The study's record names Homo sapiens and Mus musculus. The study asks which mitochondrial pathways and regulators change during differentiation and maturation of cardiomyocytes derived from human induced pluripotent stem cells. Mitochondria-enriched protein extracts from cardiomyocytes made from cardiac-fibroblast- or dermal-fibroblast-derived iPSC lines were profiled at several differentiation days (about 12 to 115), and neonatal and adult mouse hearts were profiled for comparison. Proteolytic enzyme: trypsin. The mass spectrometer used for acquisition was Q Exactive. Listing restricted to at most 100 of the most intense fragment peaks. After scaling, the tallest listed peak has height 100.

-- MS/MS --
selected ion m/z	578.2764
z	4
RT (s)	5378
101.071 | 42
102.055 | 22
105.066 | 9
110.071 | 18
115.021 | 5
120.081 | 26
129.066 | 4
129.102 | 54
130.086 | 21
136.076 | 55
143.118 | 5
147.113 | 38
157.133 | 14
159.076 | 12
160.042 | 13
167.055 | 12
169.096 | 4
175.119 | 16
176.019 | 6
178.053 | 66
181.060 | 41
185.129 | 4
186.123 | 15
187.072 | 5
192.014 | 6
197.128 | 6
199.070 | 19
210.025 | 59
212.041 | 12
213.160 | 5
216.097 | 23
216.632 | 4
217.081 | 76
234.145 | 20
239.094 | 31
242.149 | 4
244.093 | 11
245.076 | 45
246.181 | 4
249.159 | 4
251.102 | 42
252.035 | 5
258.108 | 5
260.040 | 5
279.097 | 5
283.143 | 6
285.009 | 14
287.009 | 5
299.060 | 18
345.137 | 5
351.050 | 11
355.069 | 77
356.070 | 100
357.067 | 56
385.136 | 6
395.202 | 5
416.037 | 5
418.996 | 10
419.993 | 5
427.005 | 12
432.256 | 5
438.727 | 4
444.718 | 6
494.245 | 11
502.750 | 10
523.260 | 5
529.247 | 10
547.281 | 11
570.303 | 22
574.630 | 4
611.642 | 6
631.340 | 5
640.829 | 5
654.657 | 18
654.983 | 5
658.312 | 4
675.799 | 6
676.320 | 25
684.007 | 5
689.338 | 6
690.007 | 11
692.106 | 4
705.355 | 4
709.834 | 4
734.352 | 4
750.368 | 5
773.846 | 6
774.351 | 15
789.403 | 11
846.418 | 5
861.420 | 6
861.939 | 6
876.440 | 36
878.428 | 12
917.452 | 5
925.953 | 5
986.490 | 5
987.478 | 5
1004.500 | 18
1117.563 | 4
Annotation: 147.113 is y1 +K | 432.256 is y3 +RE | 216.632 is y3^2 | 547.281 is y4 +D | 676.320 is y5 +E | 789.403 is y6 +I | 395.202 is y6^2 | 876.440 is y7 +S | 438.727 is y7^2 | 1004.500 is y8 +Q | 502.750 is y8^2 | 1117.563 is y9 +L | 640.829 is y10^2 +Y | 574.630 is y14^3 | 925.953 is y15^2 +E | 689.338 is y17^3 +SQ | 245.076 is b2 +DE | 129.102 is y1-18 | 130.086 is y1-17 | 658.312 is y5-18 | 986.490 is y8-18 | 987.478 is y8-17 | 494.245 is y8-17^2 | 917.452 is y15-17^2 | 217.081 is a2 | 345.137 is int(ESQ) | 101.071 is imm Q | 102.055 is imm E | 136.076 is imm Y
Best hit: DESQEGKQQYLQSIEDREK
Confidence in the match: confident, 99%
PTMs: none | Formula: C95H152N28O39 | Error: -0.3 ppm | Bond coverage: 12 of 18 | Species: Mus musculus | Order taken from the database: D1-E2, S3-Q4, G6-Q9, R17-E18